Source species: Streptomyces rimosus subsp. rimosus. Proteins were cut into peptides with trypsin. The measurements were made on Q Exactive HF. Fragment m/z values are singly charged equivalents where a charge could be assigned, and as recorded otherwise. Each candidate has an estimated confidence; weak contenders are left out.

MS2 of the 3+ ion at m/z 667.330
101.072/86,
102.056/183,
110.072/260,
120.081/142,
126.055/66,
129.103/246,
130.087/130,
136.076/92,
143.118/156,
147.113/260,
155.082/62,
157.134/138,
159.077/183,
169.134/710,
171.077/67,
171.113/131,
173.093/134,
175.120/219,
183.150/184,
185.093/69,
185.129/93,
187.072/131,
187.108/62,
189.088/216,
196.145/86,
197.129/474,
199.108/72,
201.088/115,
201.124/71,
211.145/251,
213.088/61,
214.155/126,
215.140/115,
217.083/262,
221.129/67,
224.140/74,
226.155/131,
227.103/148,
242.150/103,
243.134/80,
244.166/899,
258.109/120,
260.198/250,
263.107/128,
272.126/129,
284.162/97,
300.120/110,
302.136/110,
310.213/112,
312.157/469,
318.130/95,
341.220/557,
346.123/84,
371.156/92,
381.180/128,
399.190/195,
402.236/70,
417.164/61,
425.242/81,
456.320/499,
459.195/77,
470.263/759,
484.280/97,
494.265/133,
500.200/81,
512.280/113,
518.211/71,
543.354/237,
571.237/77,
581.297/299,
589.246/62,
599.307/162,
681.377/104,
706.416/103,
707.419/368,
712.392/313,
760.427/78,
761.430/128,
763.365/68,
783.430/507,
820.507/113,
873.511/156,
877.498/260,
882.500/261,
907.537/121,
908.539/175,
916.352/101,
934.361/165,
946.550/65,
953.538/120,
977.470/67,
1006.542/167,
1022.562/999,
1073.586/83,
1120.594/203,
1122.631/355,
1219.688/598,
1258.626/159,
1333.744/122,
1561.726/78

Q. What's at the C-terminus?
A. Lysine, i.e. K.

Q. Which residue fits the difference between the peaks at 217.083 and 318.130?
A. The gap equals 101.047 and corresponds to threonine (T), which has a residue mass of 101.048.

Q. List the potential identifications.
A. SETAEATEDLAVAIEPEPK, firm

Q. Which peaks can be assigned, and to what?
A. 147.11 [y1 +K] | 244.17 [y2 +P] | 187.11 [y3++ +E] | 470.26 [y4 +P] | 599.31 [y5 +E] | 712.39 [y6 +I] | 783.43 [y7 +A] | 882.50 [y8 +V] | 953.54 [y9 +A] | 217.08 [b2 +SE] | 318.13 [b3 +T] | 518.21 [b5 +AE] | 589.25 [b6 +A] | 934.36 [b9 +TED] | 129.10 [y1-H2O] | 130.09 [y1-NH3] | 226.16 [y2-H2O] | 581.30 [y5-H2O] | 300.12 [b3-H2O] | 371.16 [b4-H2O] | 500.20 [b5-H2O] | 571.24 [b6-H2O] | 916.35 [b9-H2O] | 189.09 [a2] | 242.15 [int AVA] | 272.13 [int AEA] | 302.14 [int ETA] | 346.12 [int TED] | 417.16 [int ATED] | 102.06 [E immonium]